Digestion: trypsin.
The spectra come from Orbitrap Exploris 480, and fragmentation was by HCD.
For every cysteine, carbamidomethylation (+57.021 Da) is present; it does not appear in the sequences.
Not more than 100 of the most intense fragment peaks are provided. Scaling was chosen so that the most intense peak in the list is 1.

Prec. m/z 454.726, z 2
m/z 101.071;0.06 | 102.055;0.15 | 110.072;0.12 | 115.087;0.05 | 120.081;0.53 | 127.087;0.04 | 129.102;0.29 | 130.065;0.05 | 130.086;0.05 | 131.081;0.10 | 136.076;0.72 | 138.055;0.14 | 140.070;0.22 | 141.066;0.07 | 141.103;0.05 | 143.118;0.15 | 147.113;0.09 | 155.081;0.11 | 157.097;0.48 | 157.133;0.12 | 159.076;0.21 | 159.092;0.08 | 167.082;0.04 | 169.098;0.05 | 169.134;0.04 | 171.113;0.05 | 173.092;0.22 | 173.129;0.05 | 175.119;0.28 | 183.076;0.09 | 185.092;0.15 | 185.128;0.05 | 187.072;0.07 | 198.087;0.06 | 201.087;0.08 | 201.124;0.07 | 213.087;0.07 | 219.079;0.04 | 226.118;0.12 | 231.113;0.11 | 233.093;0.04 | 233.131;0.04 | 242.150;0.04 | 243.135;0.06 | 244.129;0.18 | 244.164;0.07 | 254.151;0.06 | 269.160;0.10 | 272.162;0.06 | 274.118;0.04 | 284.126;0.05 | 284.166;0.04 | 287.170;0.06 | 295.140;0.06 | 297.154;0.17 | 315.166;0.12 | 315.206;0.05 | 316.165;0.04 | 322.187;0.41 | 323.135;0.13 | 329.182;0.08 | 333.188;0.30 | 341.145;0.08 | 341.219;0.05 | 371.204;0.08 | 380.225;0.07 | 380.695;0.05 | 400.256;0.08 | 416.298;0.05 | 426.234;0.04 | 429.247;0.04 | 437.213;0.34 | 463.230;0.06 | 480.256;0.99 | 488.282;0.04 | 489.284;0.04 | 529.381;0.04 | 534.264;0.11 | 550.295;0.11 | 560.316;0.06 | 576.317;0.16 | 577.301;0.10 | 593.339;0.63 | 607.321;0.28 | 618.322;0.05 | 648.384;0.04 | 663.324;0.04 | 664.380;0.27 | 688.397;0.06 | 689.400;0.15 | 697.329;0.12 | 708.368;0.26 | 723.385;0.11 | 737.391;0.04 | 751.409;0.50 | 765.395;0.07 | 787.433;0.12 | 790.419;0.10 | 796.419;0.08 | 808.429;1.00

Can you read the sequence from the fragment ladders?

The precursor's neutral mass is 907.437 Da, given m/z 454.726 and charge 2+.

y series, read from the C-terminus, beginning at water plus a proton (19.018):
y1 175.119: +156.101 = R
y2 322.187: +147.068 = F
y3 437.213: +115.026 = D
y4 550.295: +113.082 = L/I
y5 607.321: +57.026 = G
y6 708.368: +101.047 = T
Delta (MH+ - last y): 200.08 = a gap that fits A + E (order open)

What the steps support is [200.08]TGLDFR; they leave the rest open. L = Leu or Ile.

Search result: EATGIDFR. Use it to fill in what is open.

The gap of 200.08 is EA, calculated 200.080.
Its calculated mass is 907.440 Da, and the precursor gives 907.437.

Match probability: 0.99
Peak labels:
| m/z | ion |
|---|---|
| 102.055 | a(1) |
| 120.081 | immonium F |
| 173.092 | a(2) |
| 175.119 | y(1) |
| 183.076 | b(2)-H2O |
| 201.087 | b(2) |
| 254.151 | int TGI-H2O |
| 272.162 | int TGI |
| 284.126 | b(3)-H2O |
| 322.187 | y(2) |
| 341.145 | b(4)-H2O |
| 437.213 | y(3) |
| 550.295 | y(4) |
| 607.321 | y(5) |
| 708.368 | y(6) |
Another precursor seems to contribute: VGSAIFGTR [z=2] - b(2) 157.097, b(3) 244.129, b(4) 315.166, y(3) 333.188, y(4) 480.256, y(5) 593.339, y(6) 664.380, y(7) 751.409, y(8) 808.429